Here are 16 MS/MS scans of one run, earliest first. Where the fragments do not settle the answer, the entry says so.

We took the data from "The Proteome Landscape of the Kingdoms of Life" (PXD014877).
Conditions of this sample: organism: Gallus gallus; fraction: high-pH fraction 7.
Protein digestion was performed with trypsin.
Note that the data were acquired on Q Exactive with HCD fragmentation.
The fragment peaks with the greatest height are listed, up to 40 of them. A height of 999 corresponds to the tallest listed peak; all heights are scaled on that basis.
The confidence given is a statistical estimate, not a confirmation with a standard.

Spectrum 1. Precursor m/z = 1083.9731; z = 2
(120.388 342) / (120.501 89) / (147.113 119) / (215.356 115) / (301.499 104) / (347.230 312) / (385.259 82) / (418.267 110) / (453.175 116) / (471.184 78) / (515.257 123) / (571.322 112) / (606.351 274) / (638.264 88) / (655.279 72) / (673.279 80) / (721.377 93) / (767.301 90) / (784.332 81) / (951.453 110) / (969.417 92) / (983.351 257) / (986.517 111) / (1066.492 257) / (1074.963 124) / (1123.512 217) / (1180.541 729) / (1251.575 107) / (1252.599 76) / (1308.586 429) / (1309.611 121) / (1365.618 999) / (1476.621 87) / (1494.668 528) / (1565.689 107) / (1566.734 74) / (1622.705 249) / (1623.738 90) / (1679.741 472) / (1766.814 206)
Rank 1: GTAGNSGGAEGGAGGDETDSTASLK (99%)
Precursor mass error: +0.4 ppm; Source protein: Zinc finger CCCH-type containing 4 (ZC3H4, A0A8V0XUM3); Position in protein: 981-1005; Measured neutral mass: 2165.932 Da; Order taken from the database: G1-A3, G4-S6, E17-T18, S20-T21, S23-L24
Peak annotations: 147.113 (y1); 347.230 (y3); 418.267 (y4); 606.351 (y6); 721.377 (y7); 951.453 (y9); 1066.492 (y10); 1123.512 (y11); 1180.541 (y12); 1251.575 (y13); 1308.586 (y14); 1365.618 (y15); 1494.668 (y16); 1565.689 (y17); 1622.705 (y18); 1679.741 (y19); 969.417 (y22++); 673.279 (b9); 1476.621 (y16-H2O); 471.184 (b6-NH3); 655.279 (b9-H2O); 784.332 (b10-H2O); 1074.963 (precursor-H2O++)

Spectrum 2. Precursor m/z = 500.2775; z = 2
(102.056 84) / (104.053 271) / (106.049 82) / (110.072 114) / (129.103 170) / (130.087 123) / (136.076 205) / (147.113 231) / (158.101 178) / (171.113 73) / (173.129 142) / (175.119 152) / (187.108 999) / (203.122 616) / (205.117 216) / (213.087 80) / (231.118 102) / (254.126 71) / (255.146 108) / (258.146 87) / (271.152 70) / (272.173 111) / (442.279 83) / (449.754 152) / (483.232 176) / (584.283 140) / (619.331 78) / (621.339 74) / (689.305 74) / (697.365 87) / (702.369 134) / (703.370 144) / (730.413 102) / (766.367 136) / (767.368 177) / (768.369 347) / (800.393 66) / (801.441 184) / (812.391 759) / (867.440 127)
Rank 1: TPAEVQNIK (90%)
Precursor mass error: +0.8 ppm; Measured neutral mass: 998.540 Da; Order taken from the database: E4-I8
Peak annotations: 147.113 (y1); 730.413 (y6); 801.441 (y7); 449.754 (y8++); 129.103 (y1-H2O); 130.087 (y1-NH3); 171.113 (a2); 102.056 (Imm-E)

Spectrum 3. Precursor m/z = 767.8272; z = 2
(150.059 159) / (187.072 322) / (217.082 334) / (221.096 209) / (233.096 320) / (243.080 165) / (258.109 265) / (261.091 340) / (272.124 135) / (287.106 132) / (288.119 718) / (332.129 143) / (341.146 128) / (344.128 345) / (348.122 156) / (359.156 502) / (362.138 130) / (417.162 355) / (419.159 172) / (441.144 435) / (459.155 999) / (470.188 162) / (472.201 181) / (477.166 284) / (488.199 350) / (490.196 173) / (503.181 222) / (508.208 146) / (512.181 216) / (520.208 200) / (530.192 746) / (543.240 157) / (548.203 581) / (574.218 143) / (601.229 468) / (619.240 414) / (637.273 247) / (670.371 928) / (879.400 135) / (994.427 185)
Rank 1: EPGEQDLESAGC[Carbamidomethyl]SR (60%)
Measured neutral mass: 1533.640 Da
Peak annotations: 637.273 (y6); 879.400 (y8); 994.427 (y9)

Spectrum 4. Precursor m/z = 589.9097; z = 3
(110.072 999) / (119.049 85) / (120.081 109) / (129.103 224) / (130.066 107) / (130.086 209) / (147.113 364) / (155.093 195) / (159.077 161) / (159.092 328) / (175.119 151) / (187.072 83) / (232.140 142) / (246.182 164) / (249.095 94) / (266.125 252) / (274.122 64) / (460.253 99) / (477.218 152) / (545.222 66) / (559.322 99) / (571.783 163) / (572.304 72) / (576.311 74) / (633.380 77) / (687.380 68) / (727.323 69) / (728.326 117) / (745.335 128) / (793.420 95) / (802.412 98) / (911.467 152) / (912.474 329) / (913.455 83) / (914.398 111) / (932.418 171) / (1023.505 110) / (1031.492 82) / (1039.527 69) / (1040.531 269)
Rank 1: DAEDAMDAM[Oxidation]DGAVLDGR (50%); or DAEDAM[Oxidation]DAMDGAVLDGR (40%)
These differ only in where the modification sits.
Measured neutral mass: 1766.707 Da
Peak annotations for the leading candidate: 175.119 (y1); 232.140 (y2); 460.253 (y4); 559.322 (y5); 687.380 (y7); 802.412 (y8); 187.072 (b2); 932.418 (y9-NH3); 159.077 (a2)

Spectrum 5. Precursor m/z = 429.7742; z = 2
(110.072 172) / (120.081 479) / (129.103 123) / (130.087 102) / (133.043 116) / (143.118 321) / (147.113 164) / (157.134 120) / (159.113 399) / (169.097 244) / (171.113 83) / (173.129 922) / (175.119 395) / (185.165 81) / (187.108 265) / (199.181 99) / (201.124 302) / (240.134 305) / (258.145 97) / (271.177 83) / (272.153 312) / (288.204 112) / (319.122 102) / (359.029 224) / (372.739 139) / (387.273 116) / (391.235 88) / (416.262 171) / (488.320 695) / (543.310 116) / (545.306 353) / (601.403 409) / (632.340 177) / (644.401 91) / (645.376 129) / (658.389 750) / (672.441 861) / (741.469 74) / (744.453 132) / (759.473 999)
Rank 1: VSALTVLR (99%)
Precursor mass error: +0.5 ppm; Measured neutral mass: 857.534 Da; Order taken from the database: none
Peak annotations: 175.119 (y1); 288.204 (y2); 387.273 (y3); 488.320 (y4); 601.403 (y5); 672.441 (y6); 759.473 (y7); 187.108 (b2); 258.145 (b3); 271.177 (y2-NH3); 741.469 (y7-H2O); 169.097 (b2-H2O); 240.134 (b3-H2O); 159.113 (a2); 173.129 (int. TV-CO); 201.124 (int. TV)

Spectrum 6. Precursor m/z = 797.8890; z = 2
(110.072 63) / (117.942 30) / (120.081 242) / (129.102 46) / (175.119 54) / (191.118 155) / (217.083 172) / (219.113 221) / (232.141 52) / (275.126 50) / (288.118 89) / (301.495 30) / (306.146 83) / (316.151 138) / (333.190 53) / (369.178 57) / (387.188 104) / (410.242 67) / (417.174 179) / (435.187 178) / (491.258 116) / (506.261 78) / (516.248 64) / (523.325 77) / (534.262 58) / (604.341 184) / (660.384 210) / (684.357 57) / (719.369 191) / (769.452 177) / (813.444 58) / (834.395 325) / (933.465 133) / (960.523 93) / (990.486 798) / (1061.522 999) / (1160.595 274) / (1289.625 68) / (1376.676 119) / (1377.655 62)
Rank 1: FASEVAGVDDLGTTGR (99%)
Precursor mass error: -0.0 ppm; Source protein: NADH-ubiquinone oxidoreductase 75 kDa subunit, mitochondrial (NDUFS1, A0A8V1AA37); Position in protein: 243-258; Measured neutral mass: 1593.763 Da; Order taken from the database: F1-A2, G12-T13
Peak annotations: 175.119 (y1); 232.141 (y2); 333.190 (y3); 491.258 (y5); 604.341 (y6); 719.369 (y7); 834.395 (y8); 933.465 (y9); 990.486 (y10); 1061.522 (y11); 1160.595 (y12); 1289.625 (y13); 1376.676 (y14); 219.113 (b2); 306.146 (b3); 435.187 (b4); 534.262 (b5); 417.174 (b4-H2O); 516.248 (b5-H2O); 191.118 (a2); 506.261 (a5); 217.083 (int. SE); 288.118 (int. ASE); 316.151 (int. SEV); 387.188 (int. ASEV); 120.081 (Imm-F)

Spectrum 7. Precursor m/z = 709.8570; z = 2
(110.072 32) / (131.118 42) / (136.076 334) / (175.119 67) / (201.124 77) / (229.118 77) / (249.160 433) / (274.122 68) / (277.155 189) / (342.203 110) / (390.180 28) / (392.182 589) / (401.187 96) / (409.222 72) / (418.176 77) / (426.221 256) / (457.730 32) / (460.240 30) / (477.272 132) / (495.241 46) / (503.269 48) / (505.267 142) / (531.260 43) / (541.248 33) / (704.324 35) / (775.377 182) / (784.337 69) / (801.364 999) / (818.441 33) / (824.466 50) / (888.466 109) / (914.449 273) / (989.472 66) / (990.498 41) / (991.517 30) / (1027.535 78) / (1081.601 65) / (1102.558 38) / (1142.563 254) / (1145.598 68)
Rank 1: YIDILPYDHNR (99%)
Precursor mass error: +0.3 ppm; Measured neutral mass: 1417.699 Da; Order taken from the database: Y1-I2, P6-Y7, H9-N10
Peak annotations: 175.119 (y1); 426.221 (y3); 541.248 (y4); 801.364 (y6); 401.187 (y6++); 914.449 (y7); 457.730 (y7++); 1027.535 (y8); 1142.563 (y9); 277.155 (b2); 392.182 (b3); 505.267 (b4); 784.337 (y6-NH3); 249.160 (a2); 477.272 (a4); 201.124 (int. ID-CO); 229.118 (int. ID); 342.203 (int. IDI); 110.072 (Imm-H); 136.076 (Imm-Y)

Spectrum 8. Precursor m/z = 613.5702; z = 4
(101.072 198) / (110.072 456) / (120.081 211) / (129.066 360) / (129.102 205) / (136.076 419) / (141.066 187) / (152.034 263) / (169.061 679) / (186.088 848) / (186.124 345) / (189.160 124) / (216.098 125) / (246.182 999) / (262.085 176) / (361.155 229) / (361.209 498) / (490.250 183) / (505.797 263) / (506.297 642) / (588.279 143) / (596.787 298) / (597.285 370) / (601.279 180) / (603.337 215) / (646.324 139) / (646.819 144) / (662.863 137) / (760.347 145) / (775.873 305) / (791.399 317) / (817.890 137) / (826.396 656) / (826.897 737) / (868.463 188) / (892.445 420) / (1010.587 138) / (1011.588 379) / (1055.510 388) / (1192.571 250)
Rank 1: SQNEQLQVTVTQQVSQIQQHK (60%)
Measured neutral mass: 2450.252 Da
Peak annotations: 868.463 (y7); 662.863 (y11++); 216.098 (b2); 129.102 (y1-H2O); 101.072 (Imm-Q); 110.072 (Imm-H)

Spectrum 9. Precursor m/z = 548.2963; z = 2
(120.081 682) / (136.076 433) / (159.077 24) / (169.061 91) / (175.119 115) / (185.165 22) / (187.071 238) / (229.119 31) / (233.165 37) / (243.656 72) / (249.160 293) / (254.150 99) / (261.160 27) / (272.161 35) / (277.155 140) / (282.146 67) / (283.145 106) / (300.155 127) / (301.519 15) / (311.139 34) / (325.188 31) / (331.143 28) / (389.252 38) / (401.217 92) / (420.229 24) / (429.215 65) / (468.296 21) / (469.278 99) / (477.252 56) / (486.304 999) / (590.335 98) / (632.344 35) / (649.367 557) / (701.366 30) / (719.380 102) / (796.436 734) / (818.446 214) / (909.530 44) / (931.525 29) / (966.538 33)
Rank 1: EGIFYPTLR (99%)
Precursor mass error: +1.8 ppm; Source protein: Malignant T-cell-amplified sequence 1 (MCTS1, Q5ZI42); Position in protein: 75-83; Measured neutral mass: 1094.578 Da; Order taken from the database: T7-L8
Peak annotations: 175.119 (y1); 389.252 (y3); 486.304 (y4); 243.656 (y4++); 649.367 (y5); 325.188 (y5++); 796.436 (y6); 966.538 (y8); 187.071 (b2); 300.155 (b3); 468.296 (y4-H2O); 469.278 (y4-NH3); 632.344 (y5-NH3); 169.061 (b2-H2O); 282.146 (b3-H2O); 429.215 (b4-H2O); 159.077 (a2); 272.161 (a3); 233.165 (int. IF-CO); 261.160 (int. IF); 283.145 (int. FY-CO); 311.139 (int. FY); 120.081 (Imm-F); 136.076 (Imm-Y)

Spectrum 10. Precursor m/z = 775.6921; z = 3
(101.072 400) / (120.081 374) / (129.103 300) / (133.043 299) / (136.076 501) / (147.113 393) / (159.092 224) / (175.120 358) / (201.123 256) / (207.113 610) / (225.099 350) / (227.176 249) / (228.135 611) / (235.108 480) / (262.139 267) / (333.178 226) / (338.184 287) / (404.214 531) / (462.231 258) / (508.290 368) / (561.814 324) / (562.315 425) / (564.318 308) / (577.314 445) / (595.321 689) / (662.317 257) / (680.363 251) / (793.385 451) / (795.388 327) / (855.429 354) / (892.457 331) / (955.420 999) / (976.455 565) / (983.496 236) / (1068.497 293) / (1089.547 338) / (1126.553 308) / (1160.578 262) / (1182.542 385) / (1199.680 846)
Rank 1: SHLGISPYQC[Carbamidomethyl]NIC[Carbamidomethyl]DYIAADK (99%)
Precursor mass error: -0.9 ppm; Measured neutral mass: 2324.054 Da; Order taken from the database: S1-H2, G4-I5, P7-Y8, Y15-I16
Peak annotations: 147.113 (y1); 262.139 (y2); 333.178 (y3); 404.214 (y4); 680.363 (y6); 795.388 (y7); 955.420 (y8); 1068.497 (y9); 1182.542 (y10); 225.099 (b2); 338.184 (b3); 508.290 (b5); 595.321 (b6); 855.429 (b8); 983.496 (b9); 129.103 (y1-H2O); 577.314 (b6-H2O); 201.123 (int. IS); 228.135 (int. NI); 101.072 (Imm-Q); 133.043 (Imm-C(cam)); 136.076 (Imm-Y)

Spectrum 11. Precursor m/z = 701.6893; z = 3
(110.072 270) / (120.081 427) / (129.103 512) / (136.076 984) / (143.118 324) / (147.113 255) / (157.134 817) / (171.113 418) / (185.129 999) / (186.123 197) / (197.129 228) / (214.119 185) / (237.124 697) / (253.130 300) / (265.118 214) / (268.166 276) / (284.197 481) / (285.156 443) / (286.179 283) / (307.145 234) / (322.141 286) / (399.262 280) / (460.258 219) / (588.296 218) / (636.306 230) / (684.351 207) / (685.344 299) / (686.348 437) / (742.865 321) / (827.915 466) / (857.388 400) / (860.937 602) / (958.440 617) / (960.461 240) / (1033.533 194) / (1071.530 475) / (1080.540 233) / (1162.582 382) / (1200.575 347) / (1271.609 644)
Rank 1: LATYGINVAELTGDHQLC[Carbamidomethyl]K (99%)
Precursor mass error: -0.3 ppm; Source protein: Activating signal cointegrator 1 complex subunit 3 (SNRNP200, A0A8V0Z655); Position in protein: 559-577; Measured neutral mass: 2102.046 Da; Order taken from the database: L1-A2, G5-I6, N7-V8, G13-D14, H15-L17
Peak annotations: 147.113 (y1); 307.145 (y2); 685.344 (y5); 857.388 (y7); 958.440 (y8); 1071.530 (y9); 1200.575 (y10); 1271.609 (y11); 636.306 (y11++); 742.865 (y13++); 827.915 (y15++); 185.129 (b2); 286.179 (b3); 129.103 (y1-H2O); 268.166 (b3-H2O); 157.134 (a2); 143.118 (int. GI-CO); 171.113 (int. GI); 186.123 (int. NV-CO); 214.119 (int. NV); 237.124 (int. TY-CO); 265.118 (int. TY); 285.156 (int. GIN); 322.141 (int. TYG); 110.072 (Imm-H); 136.076 (Imm-Y)

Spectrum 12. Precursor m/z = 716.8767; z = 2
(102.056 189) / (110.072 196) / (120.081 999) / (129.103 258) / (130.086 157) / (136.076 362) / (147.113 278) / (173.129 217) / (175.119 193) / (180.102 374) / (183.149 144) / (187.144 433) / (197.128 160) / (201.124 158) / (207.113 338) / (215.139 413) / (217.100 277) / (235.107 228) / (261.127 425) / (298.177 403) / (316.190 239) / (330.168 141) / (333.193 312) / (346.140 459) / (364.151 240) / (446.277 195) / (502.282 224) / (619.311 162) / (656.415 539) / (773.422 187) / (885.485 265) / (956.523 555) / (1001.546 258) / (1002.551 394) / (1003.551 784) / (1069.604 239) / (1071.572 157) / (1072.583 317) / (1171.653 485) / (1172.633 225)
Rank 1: FSELANDPILWK (99%)
Precursor mass error: -0.7 ppm; Measured neutral mass: 1431.739 Da; Order taken from the database: F1-S2, N6-D7, P8-I9
Peak annotations: 147.113 (y1); 333.193 (y2); 446.277 (y3); 656.415 (y5); 885.485 (y7); 956.523 (y8); 1069.604 (y9); 235.107 (b2); 364.151 (b3); 129.103 (y1-H2O); 130.086 (y1-NH3); 217.100 (b2-H2O); 346.140 (b3-H2O); 207.113 (a2); 330.168 (int. SEL); 102.056 (Imm-E); 120.081 (Imm-F)

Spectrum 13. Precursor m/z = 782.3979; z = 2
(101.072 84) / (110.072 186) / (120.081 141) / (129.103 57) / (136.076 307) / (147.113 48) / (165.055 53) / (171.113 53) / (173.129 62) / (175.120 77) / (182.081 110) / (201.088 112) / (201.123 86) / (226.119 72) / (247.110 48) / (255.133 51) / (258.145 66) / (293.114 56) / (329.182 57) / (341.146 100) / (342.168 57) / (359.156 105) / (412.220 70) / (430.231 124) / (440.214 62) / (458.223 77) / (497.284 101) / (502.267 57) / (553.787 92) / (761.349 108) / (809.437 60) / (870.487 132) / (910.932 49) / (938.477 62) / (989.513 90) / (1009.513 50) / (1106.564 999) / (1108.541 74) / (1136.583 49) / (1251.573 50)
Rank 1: AETGVPAEFSIWTR (90%)
Precursor mass error: +5.3 ppm; Measured neutral mass: 1562.781 Da; Order taken from the database: A1-E2, T3-G4, F9-T13
Peak annotations: 175.120 (y1); 809.437 (y6); 938.477 (y7); 1009.513 (y8); 1106.564 (y9); 553.787 (y9++); 201.088 (b2); 359.156 (b4); 458.223 (b5); 341.146 (b4-H2O); 440.214 (b5-H2O); 430.231 (a5); 173.129 (int. SI-CO); 201.123 (int. SI); 258.145 (int. TGV); 120.081 (Imm-F)

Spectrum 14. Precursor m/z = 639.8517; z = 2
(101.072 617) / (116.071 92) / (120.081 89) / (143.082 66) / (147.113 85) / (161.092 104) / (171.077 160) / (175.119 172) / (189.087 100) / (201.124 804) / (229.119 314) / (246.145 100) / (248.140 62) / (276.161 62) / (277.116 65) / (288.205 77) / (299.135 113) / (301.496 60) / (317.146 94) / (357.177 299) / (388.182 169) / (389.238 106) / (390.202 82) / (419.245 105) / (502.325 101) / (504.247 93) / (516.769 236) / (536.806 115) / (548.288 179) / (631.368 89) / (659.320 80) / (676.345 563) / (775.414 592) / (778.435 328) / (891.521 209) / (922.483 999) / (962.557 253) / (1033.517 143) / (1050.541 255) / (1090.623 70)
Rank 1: STQAIFEILEK (99%)
Precursor mass error: +1.7 ppm; Measured neutral mass: 1277.689 Da; Order taken from the database: S1-T2, L9-E10
Peak annotations: 147.113 (y1); 389.238 (y3); 502.325 (y4); 631.368 (y5); 778.435 (y6); 891.521 (y7); 962.557 (y8); 1090.623 (y9); 189.087 (b2); 317.146 (b3); 388.182 (b4); 536.806 (y9-H2O++); 171.077 (b2-H2O); 299.135 (b3-H2O); 161.092 (a2); 390.202 (int. IFE); 101.072 (Imm-Q); 120.081 (Imm-F)

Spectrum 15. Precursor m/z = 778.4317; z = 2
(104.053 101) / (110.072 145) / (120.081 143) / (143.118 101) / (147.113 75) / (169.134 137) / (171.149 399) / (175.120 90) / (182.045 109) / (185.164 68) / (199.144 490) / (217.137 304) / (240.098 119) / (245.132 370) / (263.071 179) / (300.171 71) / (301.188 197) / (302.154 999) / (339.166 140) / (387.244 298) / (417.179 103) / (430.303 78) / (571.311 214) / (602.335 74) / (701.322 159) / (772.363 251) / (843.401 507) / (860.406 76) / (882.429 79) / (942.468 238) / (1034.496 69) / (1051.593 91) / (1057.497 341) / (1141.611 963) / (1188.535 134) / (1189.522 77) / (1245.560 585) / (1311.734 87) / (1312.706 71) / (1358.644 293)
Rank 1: IMGIPDEEQIGLLK (90%)
Precursor mass error: +10.4 ppm; Source protein: Myosin-9 (MYH9, P14105); Position in protein: 328-341; Measured neutral mass: 1554.849 Da; Order taken from the database: I1-M2, P5-I10, G11-L13
Peak annotations: 147.113 (y1); 430.303 (y4); 1141.611 (y10); 571.311 (y10++); 245.132 (b2); 302.154 (b3); 217.137 (a2); 104.053 (Imm-M)
Probable co-eluting peptide: VVIGMDVAASEFYR, 2+, precursor 778.89. Ions: 175.120 (y1); 199.144 (b2); 701.322 (y5); 772.363 (y6); 843.401 (y7); 942.468 (y8); 1057.497 (y9); 1188.535 (y10); 1245.560 (y11); 1358.644 (y12)

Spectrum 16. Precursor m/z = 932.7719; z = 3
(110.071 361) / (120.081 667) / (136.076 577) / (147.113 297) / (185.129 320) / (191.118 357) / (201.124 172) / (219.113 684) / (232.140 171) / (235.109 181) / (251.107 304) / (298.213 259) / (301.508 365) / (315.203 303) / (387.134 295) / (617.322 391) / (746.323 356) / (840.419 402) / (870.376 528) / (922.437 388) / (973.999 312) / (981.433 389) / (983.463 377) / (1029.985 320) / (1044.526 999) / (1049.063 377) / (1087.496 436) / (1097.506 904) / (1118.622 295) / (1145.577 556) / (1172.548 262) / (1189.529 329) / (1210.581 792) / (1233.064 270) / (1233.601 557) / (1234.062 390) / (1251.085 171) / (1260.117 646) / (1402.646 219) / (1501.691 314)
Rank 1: AFISGFDGSAGTAIVTEQHAAMWTDGR (90%)
Precursor mass error: -1.2 ppm; Source protein: Xaa-Pro aminopeptidase 1 (XPNPEP1, A0A8V0ZD89); Position in protein: 51-77; Measured neutral mass: 2795.294 Da; Order taken from the database: A1-F2, G5-F6, G8-A10, G11-I14, V15-E17, Q18-D25, G26-R27
Peak annotations: 232.140 (y2); 1172.548 (y10); 1501.691 (y13); 922.437 (y17++); 1029.985 (y20++); 1087.496 (y21++); 1189.529 (y23++); 1233.064 (y24++); 219.113 (b2); 191.118 (a2); 110.071 (Imm-H); 120.081 (Imm-F)